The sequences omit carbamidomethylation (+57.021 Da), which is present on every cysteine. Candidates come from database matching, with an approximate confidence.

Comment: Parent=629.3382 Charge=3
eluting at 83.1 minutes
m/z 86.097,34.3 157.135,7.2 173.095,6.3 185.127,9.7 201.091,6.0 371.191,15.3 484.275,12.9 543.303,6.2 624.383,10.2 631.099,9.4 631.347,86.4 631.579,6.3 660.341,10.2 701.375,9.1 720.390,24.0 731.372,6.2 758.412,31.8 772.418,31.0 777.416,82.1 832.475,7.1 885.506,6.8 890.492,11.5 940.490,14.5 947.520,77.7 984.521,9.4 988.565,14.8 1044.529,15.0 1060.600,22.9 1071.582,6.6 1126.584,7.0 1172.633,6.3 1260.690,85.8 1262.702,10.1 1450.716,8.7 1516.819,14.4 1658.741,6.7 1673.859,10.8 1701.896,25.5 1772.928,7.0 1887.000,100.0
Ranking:
  LAADPVFKAELAELDQR | 90%
Modified residues: none
Chemical formula: C84H136N22O27
Calculated monoisotopic mass: 1884.9945 Da
Precursor mass error: -0.9 ppm
Share of listed intensity explained: 21%
Backbone bonds with an ion: 7 of 16
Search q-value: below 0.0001
From protein: GTPase Obg (cgtA, A0A1B3CY73)
Protein positions: 339-355
Residues the ladder does not order: A3-D4, P5-F7, A9-L11, E13-R17
Interpreted peaks: 86.097 (immonium L/I) | 157.135 (a2) | 185.127 (b2) | 201.091 (y3-NH3(2+)) | 371.191 (b4) | 660.341 (y5) | 701.375 (y12-NH3(2+)) | 731.372 (y6) | 758.412 (y13(2+)) | 1044.529 (y9) | 1172.633 (y10) | 1701.896 (y15) | 1772.928 (y16)

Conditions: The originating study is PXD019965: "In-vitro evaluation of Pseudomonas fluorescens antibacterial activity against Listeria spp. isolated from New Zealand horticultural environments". Organism: Pseudomonas fluorescens. Protease: trypsin. MS used: TripleTOF 6600.